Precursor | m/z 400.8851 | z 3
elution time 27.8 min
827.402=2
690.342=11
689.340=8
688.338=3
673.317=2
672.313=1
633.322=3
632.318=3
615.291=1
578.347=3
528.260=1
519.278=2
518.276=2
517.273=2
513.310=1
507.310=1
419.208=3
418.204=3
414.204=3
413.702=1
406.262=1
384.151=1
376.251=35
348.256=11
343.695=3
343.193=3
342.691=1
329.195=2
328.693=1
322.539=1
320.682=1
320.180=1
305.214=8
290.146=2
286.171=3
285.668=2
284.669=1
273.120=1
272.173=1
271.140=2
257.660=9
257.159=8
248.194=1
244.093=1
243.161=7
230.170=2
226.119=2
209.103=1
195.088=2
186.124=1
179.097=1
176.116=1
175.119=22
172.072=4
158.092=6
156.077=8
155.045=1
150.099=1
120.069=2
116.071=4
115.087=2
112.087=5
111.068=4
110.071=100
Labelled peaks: 175.12 y(1) +R; 290.15 y(2) +D; 418.20 y(3) +Q; 517.27 y(4) +V; 688.34 y(6) +GN; 376.25 b(1) +(+304.21)-A; 513.31 b(2) +H; 257.16 b(2)^2; 285.67 b(3)^2 +G; 342.69 b(4)^2 +N; 158.09 y(1)-17; 273.12 y(2)-17; 348.26 a(1); 172.07 internal GN; 195.09 internal HG; 244.09 internal QD; 271.14 internal GNV; 110.07 H immonium; 112.09 R-17 immonium; 305.21 intact tag
Proposed peptide: (+304.21)-AHGNVQDR
Certainty: very high, 99%
Runners-up: nothing close
PTMs: a TMTpro tag on the N-terminus
Formula: C43[13C]7H82N16[15N]2O16
Error: +0.2 ppm
Explained intensity: 66%
Bond coverage: 7 of 7
Protein: DNA damage-binding protein 1 (DDB1, Q16531)
Observed mass: 1199.633 Da
Order not shown by the fragments: none

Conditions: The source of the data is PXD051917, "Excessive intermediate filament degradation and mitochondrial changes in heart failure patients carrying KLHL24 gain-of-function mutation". Species: Homo sapiens. Protein cleavage by trypsin. MS2 spectra: HCD, acquired on Orbitrap Exploris 480.